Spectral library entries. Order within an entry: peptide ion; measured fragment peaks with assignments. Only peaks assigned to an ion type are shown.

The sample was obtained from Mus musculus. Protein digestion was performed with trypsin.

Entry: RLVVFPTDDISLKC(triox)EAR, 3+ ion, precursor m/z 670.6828
102.05 : 4 imm(E),
112.09 : 3 imm(R-NH3),
120.08 : 26 imm(F),
157.11 : 2 y1-H2O,
158.09 : 4 y1-NH3,
171.11 : 7 int PT-CO,
173.13 : 15 int IS-CO,
175.12 : 74 y1,
181.10 : 3 int PT-H2O,
199.11 : 6 int PT,
201.12 : 10 int IS,
213.16 : 2 int LV,
242.19 : 3 int LK,
246.16 : 100 y2,
296.12 : 3 int PTD-H2O,
314.13 : 4 int PTD,
357.18 : 4 y3-H2O,
369.26 : 7 b3,
375.20 : 36 y3,
427.70 : 4 y7(2+),
429.16 : 19 int PTDD,
440.33 : 6 a4,
468.33 : 29 b4,
508.18 : 2 y4-H2O,
513.27 : 3 b9-H2O(2+),
526.19 : 22 y4,
542.24 : 3 int PTDDI,
587.40 : 10 a5,
615.40 : 66 b5,
622.33 : 3 b11(2+),
654.29 : 24 y5,
689.31 : 2 y12-H2O(2+),
767.37 : 9 y6,
813.49 : 4 b7,
836.39 : 4 y7-H2O,
854.40 : 27 y7,
928.53 : 11 b8,
967.48 : 4 y8,
1043.55 : 64 b9,
1156.63 : 10 b10,
1243.66 : 5 b11,
1328.75 : 3 a12,
1356.75 : 6 b12
Match probability: 0.90

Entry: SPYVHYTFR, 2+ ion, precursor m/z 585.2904
110.07 : 30 imm(H),
112.09 : 5 imm(R-NH3),
120.08 : 24 imm(F),
136.08 : 79 imm(Y),
157.10 : 35 a2,
158.09 : 8 y1-NH3,
175.12 : 44 y1,
185.09 : 29 b2,
330.14 : 15 b3-H2O,
348.15 : 37 b3,
360.19 : 5 int PYV,
362.18 : 30 y5(2+),
400.20 : 7 int YVH,
411.72 : 8 y6(2+),
419.23 : 7 a4,
423.23 : 11 y3,
447.22 : 7 b4,
493.25 : 9 y7(2+),
541.78 : 20 y8(2+),
569.27 : 5 y4-NH3,
576.29 : 5 parent-H2O(2+),
706.33 : 8 y5-NH3,
723.36 : 100 y5,
822.42 : 54 y6,
985.49 : 42 y7
Match probability: 0.99

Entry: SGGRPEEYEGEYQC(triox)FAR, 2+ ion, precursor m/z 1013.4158
112.09 : 2 imm(R-NH3),
158.09 : 2 y1-NH3,
175.12 : 33 y1,
228.14 : 2 y2-H2O,
229.13 : 3 y2-NH3,
246.16 : 100 y2,
330.19 : 2 a4,
358.18 : 14 b4,
393.22 : 36 y3,
544.22 : 7 y4,
584.28 : 4 b6,
655.25 : 2 y5-NH3,
685.33 : 1 a7,
713.32 : 5 b7,
835.34 : 2 y6,
848.39 : 2 a8,
876.38 : 4 b8,
977.43 : 3 a9,
1005.42 : 8 b9,
1021.40 : 2 y8,
1062.44 : 2 b10,
1163.49 : 3 a11,
1191.49 : 8 b11,
1454.62 : 3 a13,
1482.61 : 5 b13,
1483.61 : 6 b13 13C
Match probability: 0.90